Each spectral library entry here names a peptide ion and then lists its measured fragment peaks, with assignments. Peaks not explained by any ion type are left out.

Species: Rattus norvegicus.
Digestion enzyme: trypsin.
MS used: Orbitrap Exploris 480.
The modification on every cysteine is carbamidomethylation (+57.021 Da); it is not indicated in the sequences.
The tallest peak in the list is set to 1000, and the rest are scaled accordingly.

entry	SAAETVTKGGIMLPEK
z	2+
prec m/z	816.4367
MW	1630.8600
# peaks
• (373.21, 1000) (y3)
• (147.11, 320) (y1)
• (1073.60, 288) (y10)
• (844.46, 232) (y8)
• (230.11, 218) (b3)
• (227.10, 205) (internal-PE)
• (159.08, 198) (b2)
• (442.19, 166) (b5-H2O)
• (972.55, 138) (y9)
• (1172.67, 126) (y11)
• (486.29, 124) (y4)
• (541.26, 120) (b6-H2O)
• (460.20, 114) (b5)
• (131.08, 107) (a2)
• (201.09, 106) (internal-AE)
• (1146.58, 105) (b12)
• (1259.67, 102) (b13)
• (1273.72, 101) (y12)
• (359.15, 89) (b4)
• (276.15, 81) (y2)
• (1015.54, 79) (b11)
• (199.11, 72) (internal-PE-CO)
• (737.40, 67) (y14(2+))
• (302.13, 66) (internal-AET)
• (201.12, 55) (internal-TV)
• (559.27, 55) (b6)
• (617.33, 54) (y5)
• (637.36, 50) (y12(2+))
• (230.15, 48) (internal-TK)
• (787.44, 44) (y7)
• (642.31, 44) (b7-H2O)
• (331.16, 38) (a4)
• (660.32, 38) (b7)
• (228.13, 36) (internal-GGI)
END
Conf.: 0.99